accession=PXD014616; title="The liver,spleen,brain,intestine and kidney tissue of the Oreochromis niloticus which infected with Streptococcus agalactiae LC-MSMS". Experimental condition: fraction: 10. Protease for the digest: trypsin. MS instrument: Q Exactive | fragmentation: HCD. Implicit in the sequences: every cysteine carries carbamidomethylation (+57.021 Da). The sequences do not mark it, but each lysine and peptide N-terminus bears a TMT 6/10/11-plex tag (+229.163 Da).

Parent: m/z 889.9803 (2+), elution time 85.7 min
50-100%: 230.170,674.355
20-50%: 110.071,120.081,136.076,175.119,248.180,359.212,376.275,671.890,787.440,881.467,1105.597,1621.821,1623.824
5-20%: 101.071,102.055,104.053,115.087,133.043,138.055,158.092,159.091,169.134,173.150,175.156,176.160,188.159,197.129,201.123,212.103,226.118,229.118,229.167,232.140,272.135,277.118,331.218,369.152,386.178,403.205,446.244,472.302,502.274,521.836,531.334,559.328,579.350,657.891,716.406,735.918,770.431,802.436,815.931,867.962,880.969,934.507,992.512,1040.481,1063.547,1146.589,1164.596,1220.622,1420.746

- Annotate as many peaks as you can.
  175.12 y_1 +R, 403.21 y_3 +NN, 502.27 y_4 +V, 716.41 y_6 +TI, 992.51 y_8 +FE, 1105.60 y_9 +I, 1220.62 y_10 +D, 1420.75 y_12 +SL, 359.21 b_1 +E, 446.24 b_2 +S, 559.33 b_3 +L, 674.36 b_4 +D, 787.44 b_5 +I, 934.51 b_6 +F, 1063.55 b_7 +E, 1164.60 b_8 +T, 158.09 y_1-NH3, 272.14 y_2-NH3, 386.18 y_3-NH3, 1146.59 b_8-H2O, 331.22 a_1, 531.33 a_3, 880.97 parent-H2O^2, 881.47 parent-NH3^2, 201.12 SL internal, 229.12 LD internal, 277.12 FE internal, 102.06 immonium E, 120.08 immonium F, 230.17 intact tag

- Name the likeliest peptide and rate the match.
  {"ESLDIFETIVNNR": "confident"}